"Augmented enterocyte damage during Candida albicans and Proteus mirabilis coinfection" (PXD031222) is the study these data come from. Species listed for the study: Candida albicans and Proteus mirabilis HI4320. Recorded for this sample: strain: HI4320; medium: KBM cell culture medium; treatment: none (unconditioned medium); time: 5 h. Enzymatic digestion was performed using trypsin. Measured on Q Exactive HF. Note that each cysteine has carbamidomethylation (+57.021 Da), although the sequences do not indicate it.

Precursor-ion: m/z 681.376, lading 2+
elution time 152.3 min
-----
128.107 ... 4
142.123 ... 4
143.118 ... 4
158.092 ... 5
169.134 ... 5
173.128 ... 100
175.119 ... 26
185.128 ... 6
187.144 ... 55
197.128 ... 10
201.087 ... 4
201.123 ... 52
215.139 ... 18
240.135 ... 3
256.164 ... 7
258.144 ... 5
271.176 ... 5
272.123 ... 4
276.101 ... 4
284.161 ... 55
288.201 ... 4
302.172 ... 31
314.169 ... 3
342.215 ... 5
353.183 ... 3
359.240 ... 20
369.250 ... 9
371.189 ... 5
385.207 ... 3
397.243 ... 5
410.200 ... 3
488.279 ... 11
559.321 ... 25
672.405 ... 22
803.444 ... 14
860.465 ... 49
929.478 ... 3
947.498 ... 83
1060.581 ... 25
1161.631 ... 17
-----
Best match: SLTLSGMLAEAIR [0.99]
Chemical formula: C58H104N16O19S
Intensity explained: 91%
Bond coverage: 10 of 12
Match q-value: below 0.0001
Protein: Ribose-phosphate pyrophosphokinase (prsA, B4EVR3)
Protein's organism: Proteus mirabilis
Order not fixed by the main ion series: S1-L2, G6-M7
Peak assignments:
- 175.119: y1
- 288.201: y2
- 359.240: y3
- 488.279: y4
- 559.321: y5
- 672.405: y6
- 860.465: y8
- 947.498: y9
- 1060.581: y10
- 1161.631: y11
- 201.123: b2
- 302.172: b3
- 158.092: y1-NH3
- 271.176: y2-NH3
- 342.215: y3-NH3
- 284.161: b3-H2O
- 397.243: b4-H2O
- 173.128: a2
- 185.128: internal LA
- 187.144: internal LT-CO
- 197.128: internal LT-H2O
- 201.087: internal AE
- 215.139: internal LT
- 240.135: internal LSG-H2O
- 258.144: internal LSG
- 272.123: internal AEA
- 276.101: internal SGM
- 314.169: internal LAE
- 385.207: internal LAEA